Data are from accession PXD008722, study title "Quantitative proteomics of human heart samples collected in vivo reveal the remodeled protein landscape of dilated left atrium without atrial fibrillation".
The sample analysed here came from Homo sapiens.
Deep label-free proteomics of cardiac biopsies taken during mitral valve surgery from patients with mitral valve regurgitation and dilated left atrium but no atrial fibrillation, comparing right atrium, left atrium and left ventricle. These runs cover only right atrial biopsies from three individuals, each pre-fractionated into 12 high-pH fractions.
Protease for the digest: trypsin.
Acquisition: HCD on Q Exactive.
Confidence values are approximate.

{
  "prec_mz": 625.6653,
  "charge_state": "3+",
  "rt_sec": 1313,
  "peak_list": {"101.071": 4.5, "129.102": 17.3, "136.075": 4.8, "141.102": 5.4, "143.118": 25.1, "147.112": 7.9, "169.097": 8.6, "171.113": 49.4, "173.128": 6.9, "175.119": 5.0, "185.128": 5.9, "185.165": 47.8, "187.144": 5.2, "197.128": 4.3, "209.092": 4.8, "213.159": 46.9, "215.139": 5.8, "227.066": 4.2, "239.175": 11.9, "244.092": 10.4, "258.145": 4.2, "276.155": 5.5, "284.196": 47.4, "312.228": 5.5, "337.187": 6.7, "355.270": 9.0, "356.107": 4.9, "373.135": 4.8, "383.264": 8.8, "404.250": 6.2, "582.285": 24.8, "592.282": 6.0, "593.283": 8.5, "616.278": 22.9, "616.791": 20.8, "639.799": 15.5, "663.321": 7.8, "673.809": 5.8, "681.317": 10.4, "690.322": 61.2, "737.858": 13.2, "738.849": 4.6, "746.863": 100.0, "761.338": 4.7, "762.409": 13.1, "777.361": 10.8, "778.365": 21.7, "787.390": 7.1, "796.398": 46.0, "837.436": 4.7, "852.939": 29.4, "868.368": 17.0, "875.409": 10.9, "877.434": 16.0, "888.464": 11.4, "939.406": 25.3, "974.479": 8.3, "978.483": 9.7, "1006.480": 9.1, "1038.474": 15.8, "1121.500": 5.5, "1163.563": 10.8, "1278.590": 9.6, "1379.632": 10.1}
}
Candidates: {"VALVITDGQTDSRDKEK": "very high"}
Modifications: none
Molecular formula: C78H135N23O30
Theoretical neutral mass: 1873.9745 Da
Precursor mass error: -0.2 ppm
Intensity explained: 70%
Species: Homo sapiens
Peaks accounted for: 101.071 immonium Q, 129.102 y1-H2O, 143.118 a2, 147.112 y1, 171.113 b2, 185.128 internal-AL, 185.165 internal-LV-CO, 187.144 internal-IT-CO, 197.128 internal-IT-H2O, 213.159 internal-LV, 215.139 internal-IT, 258.145 y2-H2O, 276.155 y2, 284.196 b3, 355.270 a4, 383.264 b4, 404.250 y3, 582.285 y10++, 639.799 y11++, 681.317 y12-H2O++, 690.322 y12++, 737.858 y13-H2O++, 746.863 y13++, 762.409 y6, 787.390 y14-H2O++, 796.398 y14++, 852.939 y15++, 877.434 y7, 888.464 y16++, 978.483 y8, 1163.563 y10, 1278.590 y11, 1379.632 y12